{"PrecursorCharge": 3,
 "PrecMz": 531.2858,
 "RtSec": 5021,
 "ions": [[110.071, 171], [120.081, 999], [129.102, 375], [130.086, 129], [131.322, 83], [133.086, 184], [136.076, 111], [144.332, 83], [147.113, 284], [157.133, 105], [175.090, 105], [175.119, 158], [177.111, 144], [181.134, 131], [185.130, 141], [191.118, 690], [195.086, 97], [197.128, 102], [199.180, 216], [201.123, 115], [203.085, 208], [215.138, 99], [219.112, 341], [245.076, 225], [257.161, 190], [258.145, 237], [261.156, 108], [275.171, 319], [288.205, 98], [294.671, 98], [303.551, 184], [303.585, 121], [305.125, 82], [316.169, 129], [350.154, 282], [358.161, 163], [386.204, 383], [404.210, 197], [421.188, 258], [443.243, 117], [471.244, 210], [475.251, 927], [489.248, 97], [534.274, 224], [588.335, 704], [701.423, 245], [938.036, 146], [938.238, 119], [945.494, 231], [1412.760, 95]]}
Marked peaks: 120.081 (imm. F), 475.251 (y4+), 588.335 (y5+), 191.118 (a2+), 386.204 (y3-H2O+), 129.102 (y1-H2O+), 219.112 (b2+), 275.171 (y2+), 147.113 (y1+), 350.154 (b3+), 421.188 (b4+), 701.423 (y6+), 258.145 (y2-NH3+), 945.494 (y8+), 245.076 (int(DE)), 534.274 (b5+), 471.244 (int(LIDE)), 203.085 (int(MA)), 404.210 (y3+), 257.161 (y2-H2O+), 358.161 (int(IDE)), 185.130 (int(AL)), 316.169 (int(MAL)), 130.086 (y1-NH3+), 157.133 (int(AL-CO)), 175.090 (int(MA-CO)), 294.671 (y5++)
Candidates: {"AFMALIDELIAEQK": "very strong"}
Modified residues: none
Calculated monoisotopic mass: 1590.8327 Da
Error: +1.8 ppm
Explained intensity: 75%
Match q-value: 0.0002
Source protein: Cytochrome P450 2D14 (CYP2D14, Q01361)
Observed mass: 1590.836 Da
Order not shown by the fragments: A1-F2, D7-E8

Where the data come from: The sample derives from Bos taurus. The sample: strain: German Holstein; material: kidney cortex and medulla; medium: total mixed ration, 15% crude protein. Digestion enzyme: trypsin. MS/MS acquired on Q Exactive HF.